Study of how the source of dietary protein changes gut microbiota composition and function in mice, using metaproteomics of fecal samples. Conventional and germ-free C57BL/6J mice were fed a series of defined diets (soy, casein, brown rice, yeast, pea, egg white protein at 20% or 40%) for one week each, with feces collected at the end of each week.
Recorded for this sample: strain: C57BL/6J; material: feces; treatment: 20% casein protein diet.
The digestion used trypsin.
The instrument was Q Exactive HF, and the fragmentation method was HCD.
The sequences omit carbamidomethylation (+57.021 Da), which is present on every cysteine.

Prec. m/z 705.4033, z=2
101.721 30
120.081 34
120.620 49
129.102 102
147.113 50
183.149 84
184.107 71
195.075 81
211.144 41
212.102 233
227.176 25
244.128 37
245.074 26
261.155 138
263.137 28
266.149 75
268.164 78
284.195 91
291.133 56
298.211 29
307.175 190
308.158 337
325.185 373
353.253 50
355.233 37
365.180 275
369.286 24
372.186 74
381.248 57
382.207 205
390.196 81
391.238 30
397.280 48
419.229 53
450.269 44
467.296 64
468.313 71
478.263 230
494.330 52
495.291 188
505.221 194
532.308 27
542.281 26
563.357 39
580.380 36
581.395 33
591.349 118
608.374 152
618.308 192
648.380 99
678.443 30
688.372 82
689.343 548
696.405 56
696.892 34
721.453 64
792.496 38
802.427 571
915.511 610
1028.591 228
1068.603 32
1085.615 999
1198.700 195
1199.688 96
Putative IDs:
1) NPLGLLIALDENK, probability 90%
2) NPLGLIIALDENK, probability 5%
Calculated monoisotopic mass: 1408.7926 Da
Precursor error: -0.4 ppm
Cleavages seen: 12 of 12
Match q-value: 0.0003
Observed mass: 1408.792 Da
Order not fixed by the main ion series: none
Annotated peaks (best match): 1085.615 (y10) | 915.511 (y8) | 802.427 (y7) | 689.343 (y6) | 325.185 (b3) | 308.158 (b3-17) | 365.180 (b4-17) | 212.102 (b2) | 478.263 (b5-17) | 1028.591 (y9) | 382.207 (b4) | 1198.700 (y11) | 505.221 (y4) | 618.308 (y5) | 307.175 (b3-18) | 495.291 (b5) | 608.374 (b6) | 261.155 (y2) | 591.349 (b6-17) | 129.102 (y1-18) | 648.380 (y12^2) | 284.195 (int LGL) | 183.149 (int PL-28) | 390.196 (y3) | 195.075 (b2-17) | 268.164 (int PLG) | 372.186 (y3-18) | 184.107 (a2) | 721.453 (b7) | 467.296 (a5) | 381.248 (int PLGL) | 494.330 (int PLGLL) | 147.113 (y1) | 397.280 (int LGLL) | 211.144 (int PL) | 792.496 (b8) | 244.128 (y2-17) | 580.380 (a6) | 696.892 (prec-17^2) | 298.211 (int LIA) | 245.074 (int DE) | 227.176 (int LL)